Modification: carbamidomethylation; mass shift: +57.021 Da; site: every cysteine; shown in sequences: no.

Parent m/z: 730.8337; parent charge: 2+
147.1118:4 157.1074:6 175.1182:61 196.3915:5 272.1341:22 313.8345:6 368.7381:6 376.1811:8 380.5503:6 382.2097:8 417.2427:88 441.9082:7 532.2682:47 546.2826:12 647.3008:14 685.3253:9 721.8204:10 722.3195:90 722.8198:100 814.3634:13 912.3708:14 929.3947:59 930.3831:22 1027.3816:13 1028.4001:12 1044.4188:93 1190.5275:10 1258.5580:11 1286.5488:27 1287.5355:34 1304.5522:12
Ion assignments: y1 175.1182 | y3 417.2427 | y4 532.2682 | y5 647.3008 | y11 1304.5522 | b2 272.1341 | b6 685.3253 | b7 814.3634 | b8 929.3947 | b9 1044.4188 | b11 1286.5488 | y1-H2O 157.1074 | y11-NH3 1287.5355 | b8-NH3 912.3708 | b9-NH3 1027.3816 | prec-H2O++ 721.8204 | prec-NH3++ 722.3195 | prec-NH3++ isotope 722.8198
Top candidate: RDVNEAEDDLER (very high, 99%)
Theoretical neutral mass: 1459.6539 Da
Matched intensity: 86%
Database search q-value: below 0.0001
From protein: Uncharacterized protein (Bd2726, Q6MJP4)

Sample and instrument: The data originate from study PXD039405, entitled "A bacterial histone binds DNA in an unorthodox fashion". Sample details: organism: Bdellovibrio bacteriovorus; material: cells; extract: whole cell extract; method: Q Exactive, HCD, 120 min gradient. The protease here was trypsin. The fragmentation method was HCD.